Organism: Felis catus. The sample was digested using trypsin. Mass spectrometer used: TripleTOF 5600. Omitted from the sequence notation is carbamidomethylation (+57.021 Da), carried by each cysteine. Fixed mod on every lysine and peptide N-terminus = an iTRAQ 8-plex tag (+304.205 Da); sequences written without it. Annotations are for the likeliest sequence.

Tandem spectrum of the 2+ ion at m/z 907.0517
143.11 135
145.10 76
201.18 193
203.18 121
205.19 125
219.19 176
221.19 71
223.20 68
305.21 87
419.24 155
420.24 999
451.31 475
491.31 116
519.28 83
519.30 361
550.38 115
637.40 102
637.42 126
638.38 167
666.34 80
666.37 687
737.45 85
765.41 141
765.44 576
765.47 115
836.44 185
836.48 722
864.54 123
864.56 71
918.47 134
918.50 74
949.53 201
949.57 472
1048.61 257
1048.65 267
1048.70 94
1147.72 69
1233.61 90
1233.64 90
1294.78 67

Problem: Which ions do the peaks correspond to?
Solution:
451.31 y1+ +K
550.38 y2+ +V
637.42 y3+ +S
765.47 y4+ +Q
864.54 y5+ +V
1147.72 y8+ +VAI
1294.78 y9+ +F
420.24 b1+ +D
519.30 b2+ +V
666.37 b3+ +F
765.44 b4+ +V
836.48 b5+ +A
949.57 b6+ +I
1048.65 b7+ +V
491.31 a2+
638.38 a3+
737.45 a4+
305.21 whole tag

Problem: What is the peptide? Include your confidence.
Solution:
#1 DVFVAIVQSVK, probability 99%

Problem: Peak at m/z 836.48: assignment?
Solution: At m/z 836.48: b5+, corresponding to the first 5 residues (DVFVA), charge 1+.